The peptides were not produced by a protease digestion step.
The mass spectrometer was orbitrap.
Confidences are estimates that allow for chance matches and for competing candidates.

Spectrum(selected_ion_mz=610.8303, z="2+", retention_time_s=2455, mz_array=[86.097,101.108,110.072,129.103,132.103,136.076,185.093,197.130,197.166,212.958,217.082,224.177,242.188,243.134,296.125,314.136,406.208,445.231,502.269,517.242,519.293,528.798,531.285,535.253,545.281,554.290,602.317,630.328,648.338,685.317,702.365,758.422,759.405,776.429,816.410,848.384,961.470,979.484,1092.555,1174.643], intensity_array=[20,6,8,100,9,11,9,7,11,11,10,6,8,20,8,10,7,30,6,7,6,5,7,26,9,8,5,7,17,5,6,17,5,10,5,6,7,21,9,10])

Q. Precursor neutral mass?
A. Neutral mass: 1219.646 Da; formula: (m/z − 1.00728) × 2.

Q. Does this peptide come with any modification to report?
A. No, there is none to report.

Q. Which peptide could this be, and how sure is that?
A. KLYNKEPSEI [0.99]

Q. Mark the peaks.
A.
445.23: y4
535.25: int(YNKE)
979.48: y8
86.10: immonium L/I
243.13: y2-H2O
758.42: b6-H2O
136.08: immonium Y
314.14: int(EPS)
217.08: int(SE)
776.43: b6
132.10: y1
545.28: b9²⁺
185.09: int(PS)
1092.56: y9
296.13: int(EPS-H2O)
242.19: b2
961.47: y8-H2O
406.21: int(YNK)
224.18: b2-H2O
101.11: a1
519.29: b4
502.27: b4-NH3
702.37: y6
602.32: p-NH3²⁺
759.41: b6-NH3
816.41: y7

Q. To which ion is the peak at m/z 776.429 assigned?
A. m/z 776.429 is labelled b6, which refers to the first 6 residues (KLYNKE), charge 1+.

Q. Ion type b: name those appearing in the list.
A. b2, b4, b6 and b9.